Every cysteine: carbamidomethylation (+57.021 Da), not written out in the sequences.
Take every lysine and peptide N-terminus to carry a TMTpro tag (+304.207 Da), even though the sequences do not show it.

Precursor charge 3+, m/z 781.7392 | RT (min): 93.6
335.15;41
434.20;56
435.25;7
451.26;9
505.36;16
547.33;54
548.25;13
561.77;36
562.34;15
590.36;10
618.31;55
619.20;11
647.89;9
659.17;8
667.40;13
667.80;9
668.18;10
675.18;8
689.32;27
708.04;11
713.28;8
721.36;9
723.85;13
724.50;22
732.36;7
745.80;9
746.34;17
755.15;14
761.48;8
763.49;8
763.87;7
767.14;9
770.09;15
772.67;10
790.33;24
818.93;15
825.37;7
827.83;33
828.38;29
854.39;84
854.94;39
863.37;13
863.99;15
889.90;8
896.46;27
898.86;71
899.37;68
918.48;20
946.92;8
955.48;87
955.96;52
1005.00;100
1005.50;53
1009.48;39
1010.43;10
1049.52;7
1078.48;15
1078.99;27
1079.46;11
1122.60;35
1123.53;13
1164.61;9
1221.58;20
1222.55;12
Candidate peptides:
1) IEDYALIGDMQTAALVCR, 0.99
Modifications: only the fixed ones
Molecular formula: C95[13C]7H168N24[15N]2O32S2
Error: +1.0 ppm
Cleavages seen: 12 of 17
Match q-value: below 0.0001
Neutral mass: 2342.196 Da
Order not fixed by the main ion series: I1-Y4, A14-L15, C17-R18
Ion assignments:
b16^2 1005.00
b15^2 955.48
b13-H2O^2 854.39
y16^2 or b14^2 898.86
y3 434.20
y5 618.31
y4 or b2 547.33
y2 335.15
b6 1009.48
b7 1122.60
b12^2 827.83
y6 689.32
b5 896.46
y7 790.33
y13^2 724.50
y11 1221.58
y8 918.48
b12-H2O^2 818.93
b13^2 863.37
b7 iso1 1123.53
y11 iso1 1222.55
y5 iso1 619.20
b6 iso1 1010.43
y12^2 667.80
b9^2 647.89
y10 1164.61
b10^2 713.28
b4 825.37
y9 1049.52
y3 iso1 435.25

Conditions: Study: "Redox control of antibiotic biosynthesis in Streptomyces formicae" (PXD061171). organism=Streptomyces formicae. Experimental condition: material: whole-cell biomass; medium: SFM agar; time: 5 days growth. Proteolytic enzyme: trypsin. MS instrument: Orbitrap Eclipse | fragmentation: CID. Fragment tolerance: 0.5 m/z.